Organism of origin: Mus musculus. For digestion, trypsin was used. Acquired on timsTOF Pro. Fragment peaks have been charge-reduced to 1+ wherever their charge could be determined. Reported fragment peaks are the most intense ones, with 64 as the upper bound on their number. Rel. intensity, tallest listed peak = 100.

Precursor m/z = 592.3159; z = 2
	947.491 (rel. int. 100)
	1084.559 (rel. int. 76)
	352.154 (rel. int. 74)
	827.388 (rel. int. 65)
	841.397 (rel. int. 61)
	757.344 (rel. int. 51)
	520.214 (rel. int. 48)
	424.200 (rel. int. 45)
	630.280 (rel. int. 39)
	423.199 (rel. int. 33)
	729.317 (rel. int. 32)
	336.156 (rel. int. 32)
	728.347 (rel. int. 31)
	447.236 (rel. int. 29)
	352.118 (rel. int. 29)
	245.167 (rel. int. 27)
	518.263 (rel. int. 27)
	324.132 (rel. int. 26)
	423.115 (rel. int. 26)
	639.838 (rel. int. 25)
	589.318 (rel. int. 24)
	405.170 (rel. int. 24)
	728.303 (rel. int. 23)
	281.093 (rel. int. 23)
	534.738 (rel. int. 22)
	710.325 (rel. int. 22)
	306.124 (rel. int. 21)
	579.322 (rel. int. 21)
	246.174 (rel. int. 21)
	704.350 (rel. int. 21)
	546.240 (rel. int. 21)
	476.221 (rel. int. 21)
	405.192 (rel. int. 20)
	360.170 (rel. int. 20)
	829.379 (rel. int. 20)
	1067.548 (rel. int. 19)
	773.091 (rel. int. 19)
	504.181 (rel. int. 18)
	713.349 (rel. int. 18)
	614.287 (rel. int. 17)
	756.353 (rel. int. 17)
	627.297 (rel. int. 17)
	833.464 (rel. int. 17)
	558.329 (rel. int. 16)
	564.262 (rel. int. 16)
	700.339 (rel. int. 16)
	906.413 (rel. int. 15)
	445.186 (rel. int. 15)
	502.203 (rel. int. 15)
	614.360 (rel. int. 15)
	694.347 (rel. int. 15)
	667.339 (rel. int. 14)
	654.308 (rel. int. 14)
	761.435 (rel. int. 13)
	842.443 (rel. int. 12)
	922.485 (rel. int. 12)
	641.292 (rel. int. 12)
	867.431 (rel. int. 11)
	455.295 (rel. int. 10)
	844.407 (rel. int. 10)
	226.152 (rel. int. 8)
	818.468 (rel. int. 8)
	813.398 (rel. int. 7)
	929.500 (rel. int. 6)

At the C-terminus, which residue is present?
Lysine, K.

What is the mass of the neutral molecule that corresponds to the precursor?
1182.617 Da = 2 × (m/z − 1.00728).

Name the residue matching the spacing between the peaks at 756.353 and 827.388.
The peaks are 71.035 apart, matching alanine (A) with residue mass 71.037.

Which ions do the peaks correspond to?
y5 614.360; y6 761.435; y8 947.491; y9 1084.559; b4 423.199; b6 756.353; b7 827.388; y8-H2O 929.500; y9-NH3 1067.548; b4-H2O 405.192; a6 728.347; int(HDA) 324.132

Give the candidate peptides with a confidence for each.
VHDAFWALPK
Certainty: confident
Could also be: none

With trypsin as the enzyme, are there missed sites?
The peptide contains none.

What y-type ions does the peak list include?
y5, y6, y8 and y9.

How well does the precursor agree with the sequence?
Calculated m/z 592.3166 implies an error of -1.1 ppm.